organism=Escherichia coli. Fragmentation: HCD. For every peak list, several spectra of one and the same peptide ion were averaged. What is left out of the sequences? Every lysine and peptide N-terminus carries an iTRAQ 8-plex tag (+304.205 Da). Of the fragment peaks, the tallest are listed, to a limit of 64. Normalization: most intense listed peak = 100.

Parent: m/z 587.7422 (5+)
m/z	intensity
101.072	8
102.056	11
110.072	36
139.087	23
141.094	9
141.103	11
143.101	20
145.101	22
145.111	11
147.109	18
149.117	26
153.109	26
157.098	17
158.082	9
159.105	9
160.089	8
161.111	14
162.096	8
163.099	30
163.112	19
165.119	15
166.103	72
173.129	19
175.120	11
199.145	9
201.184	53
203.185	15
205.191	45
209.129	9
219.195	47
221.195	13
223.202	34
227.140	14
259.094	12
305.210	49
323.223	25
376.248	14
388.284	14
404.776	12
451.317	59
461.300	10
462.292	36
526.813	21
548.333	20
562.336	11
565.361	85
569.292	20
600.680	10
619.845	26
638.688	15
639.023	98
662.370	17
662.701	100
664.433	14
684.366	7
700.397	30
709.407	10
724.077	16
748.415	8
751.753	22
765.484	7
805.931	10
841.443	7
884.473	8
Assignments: imm. E = 102.056, whole tag = 305.210, b(1) = 376.248, b(2)^2 = 404.776, y(1) = 451.317, b(3)^2 = 462.292, b(4)^2 = 526.813, y(2)-NH3 = 548.333, b(5)^2 = 562.336, y(2) = 565.361, b(8)^3 = 600.680, b(6)^2 = 619.845, b(9)^3 = 639.023, b(10)^3 = 662.701, y(3) = 664.433, b(7)^2 = 684.366, b(11)^3 = 700.397, b(12)^3 = 724.077, KDEA internal = 748.415, y(4) = 765.484
Best match: AKDEADEKDAIATVNK (0.99)
Mods: only the fixed ones
Explained intensity: 43%
Backbone bonds with an ion: 15 of 15
Source protein: Small ribosomal subunit protein bS1 (rpsA, P0AG67)
Species: Escherichia coli
Order taken from the database: none